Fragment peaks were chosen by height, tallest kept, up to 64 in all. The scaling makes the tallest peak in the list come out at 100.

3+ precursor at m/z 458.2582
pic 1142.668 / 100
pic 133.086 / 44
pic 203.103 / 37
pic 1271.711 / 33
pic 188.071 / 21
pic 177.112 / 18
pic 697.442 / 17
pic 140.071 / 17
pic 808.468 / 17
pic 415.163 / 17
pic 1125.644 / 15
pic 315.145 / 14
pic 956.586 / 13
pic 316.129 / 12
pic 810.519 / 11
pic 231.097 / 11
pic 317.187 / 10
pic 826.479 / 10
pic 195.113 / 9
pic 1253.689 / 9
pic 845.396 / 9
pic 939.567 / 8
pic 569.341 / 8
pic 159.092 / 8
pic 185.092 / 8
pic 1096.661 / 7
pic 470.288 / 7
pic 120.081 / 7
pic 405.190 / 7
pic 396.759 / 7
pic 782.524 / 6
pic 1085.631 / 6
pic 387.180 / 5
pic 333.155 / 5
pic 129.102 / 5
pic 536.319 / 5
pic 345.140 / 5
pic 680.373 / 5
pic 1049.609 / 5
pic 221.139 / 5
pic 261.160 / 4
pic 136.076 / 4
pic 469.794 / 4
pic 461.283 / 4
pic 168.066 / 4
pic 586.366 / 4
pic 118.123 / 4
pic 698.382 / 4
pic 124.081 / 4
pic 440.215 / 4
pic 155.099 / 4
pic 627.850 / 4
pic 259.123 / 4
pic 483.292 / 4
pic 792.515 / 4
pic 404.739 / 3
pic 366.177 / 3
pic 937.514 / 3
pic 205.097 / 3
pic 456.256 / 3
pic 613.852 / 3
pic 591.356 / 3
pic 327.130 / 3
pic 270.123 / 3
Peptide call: TEALRDLKIQW
Estimated probability: 99%
Alternatives: nothing close
Precursor mass error: +1.3 ppm
Explained intensity: 40%
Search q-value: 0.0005
Assignments:
immonium W	159.092
a2	203.103
y1	205.097
b2	231.097
y2-H2O	315.145
y2-NH3	316.129
y2	333.155
internal ALRD	456.256
y8++	536.319
y10-NH3++	627.850
y9-NH3	1125.644
y9	1142.668
y10-H2O	1253.689
y10	1271.711

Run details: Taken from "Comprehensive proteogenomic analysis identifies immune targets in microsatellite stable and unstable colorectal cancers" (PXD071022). The sample is from Homo sapiens. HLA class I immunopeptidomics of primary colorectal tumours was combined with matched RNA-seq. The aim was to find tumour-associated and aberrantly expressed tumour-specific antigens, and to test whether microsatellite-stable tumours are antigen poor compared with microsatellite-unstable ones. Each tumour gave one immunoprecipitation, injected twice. Recorded for this sample: material: primary tumor tissue (rectum); clinical group: rectum adenocarcinoma; extract: HLA class I peptides (W6/32 immunoprecipitation). A protease was not used on the sample before the peptides were measured. Instrument for these spectra: Orbitrap Ascend.